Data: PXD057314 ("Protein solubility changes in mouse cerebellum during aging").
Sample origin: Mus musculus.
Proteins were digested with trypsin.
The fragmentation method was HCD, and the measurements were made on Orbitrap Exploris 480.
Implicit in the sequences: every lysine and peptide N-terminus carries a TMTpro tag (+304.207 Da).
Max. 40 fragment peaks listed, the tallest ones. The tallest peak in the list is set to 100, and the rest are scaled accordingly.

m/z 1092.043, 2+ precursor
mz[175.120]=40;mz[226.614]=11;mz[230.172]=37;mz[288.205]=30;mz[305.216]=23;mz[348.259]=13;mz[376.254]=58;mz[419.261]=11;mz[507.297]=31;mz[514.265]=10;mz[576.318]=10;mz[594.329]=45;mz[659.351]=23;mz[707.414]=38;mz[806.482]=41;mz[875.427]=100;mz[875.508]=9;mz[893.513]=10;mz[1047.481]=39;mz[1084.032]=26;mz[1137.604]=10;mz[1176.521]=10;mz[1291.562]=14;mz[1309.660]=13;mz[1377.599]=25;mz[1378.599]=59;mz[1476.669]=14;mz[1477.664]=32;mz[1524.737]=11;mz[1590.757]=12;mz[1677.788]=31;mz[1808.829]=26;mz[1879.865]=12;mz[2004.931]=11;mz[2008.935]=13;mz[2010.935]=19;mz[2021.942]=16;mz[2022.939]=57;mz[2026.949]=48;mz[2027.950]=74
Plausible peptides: {"AMSLVSNEGDSEQNEIR": "almost certain"}
PTMs: only the fixed ones
Intensity explained: 52%
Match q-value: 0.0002
Protein's organism: Mus musculus
Peaks accounted for:
- y1, 175.120
- y2, 288.205
- intact tag, 305.216
- a1, 348.259
- b1, 376.254
- b2, 507.297
- y4-NH3, 514.265
- b3-H2O, 576.318
- b3, 594.329
- y5, 659.351
- b4, 707.414
- b5, 806.482
- y7, 875.427
- b6-H2O, 875.508
- b6, 893.513
- y9, 1047.481
- y10, 1176.521
- y12, 1377.599
- y13, 1476.669
- b12, 1524.737